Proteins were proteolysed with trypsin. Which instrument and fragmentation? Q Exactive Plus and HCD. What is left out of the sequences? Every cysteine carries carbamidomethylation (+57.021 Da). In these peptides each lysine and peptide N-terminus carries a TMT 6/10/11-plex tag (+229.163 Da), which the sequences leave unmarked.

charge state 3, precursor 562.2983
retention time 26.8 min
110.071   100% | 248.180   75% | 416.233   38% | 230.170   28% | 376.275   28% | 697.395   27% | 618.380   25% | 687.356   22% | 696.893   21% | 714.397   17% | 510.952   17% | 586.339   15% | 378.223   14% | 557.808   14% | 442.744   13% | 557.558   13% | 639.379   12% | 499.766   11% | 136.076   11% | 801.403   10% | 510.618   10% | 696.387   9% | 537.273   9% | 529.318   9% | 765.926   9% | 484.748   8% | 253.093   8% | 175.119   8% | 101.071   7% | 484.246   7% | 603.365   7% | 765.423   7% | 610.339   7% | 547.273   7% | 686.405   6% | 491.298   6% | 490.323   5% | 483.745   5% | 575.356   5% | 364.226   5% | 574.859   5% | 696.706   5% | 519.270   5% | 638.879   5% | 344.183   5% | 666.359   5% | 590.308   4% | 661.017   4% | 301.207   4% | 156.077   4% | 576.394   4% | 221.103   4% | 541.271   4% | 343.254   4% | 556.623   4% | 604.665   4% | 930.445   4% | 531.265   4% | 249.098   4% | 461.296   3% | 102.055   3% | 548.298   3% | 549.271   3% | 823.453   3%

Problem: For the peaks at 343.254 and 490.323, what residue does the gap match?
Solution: The residue mass of phenylalanine (F) is 147.068, which matches the gap of 147.069.

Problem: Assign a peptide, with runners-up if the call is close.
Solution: IFQHENPAALCR
ID confidence: high, 99%
Next best: none close

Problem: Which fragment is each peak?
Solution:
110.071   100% Imm-H | 248.180   75% ? | 416.233   38% ? | 230.170   28% whole tag | 376.275   28% ? | 697.395   27% ? | 618.380   25% b3 | 687.356   22% y6 | 696.893   21% ? | 714.397   17% ? | 510.952   17% ? | 586.339   15% ? | 378.223   14% b4^2 | 557.808   14% ? | 442.744   13% b5^2 | 557.558   13% ? | 639.379   12% ? | 499.766   11% b6^2 | 136.076   11% ? | 801.403   10% y7 | 510.618   10% ? | 696.387   9% ? | 537.273   9% ? | 529.318   9% ? | 765.926   9% ? | 484.748   8% ? | 253.093   8% ? | 175.119   8% y1 | 101.071   7% Imm-Q | 484.246   7% ? | 603.365   7% ? | 765.423   7% ? | 610.339   7% ? | 547.273   7% ? | 686.405   6% ? | 491.298   6% ? | 490.323   5% b2 | 483.745   5% ? | 575.356   5% ? | 364.226   5% ? | 574.859   5% ? | 696.706   5% ? | 519.270   5% y4 | 638.879   5% ? | 344.183   5% y6^2 | 666.359   5% ? | 590.308   4% y5 | 661.017   4% ? | 301.207   4% ? | 156.077   4% ? | 576.394   4% ? | 221.103   4% ? | 541.271   4% ? | 343.254   4% b1 | 556.623   4% p-17^3 | 604.665   4% ? | 930.445   4% y8 | 531.265   4% ? | 249.098   4% ? | 461.296   3% ? | 102.055   3% Imm-E | 548.298   3% ? | 549.271   3% ? | 823.453   3% ?

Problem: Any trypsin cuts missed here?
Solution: Count: 0.

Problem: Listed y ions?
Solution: y1, y4, y5, y6, y7 and y8.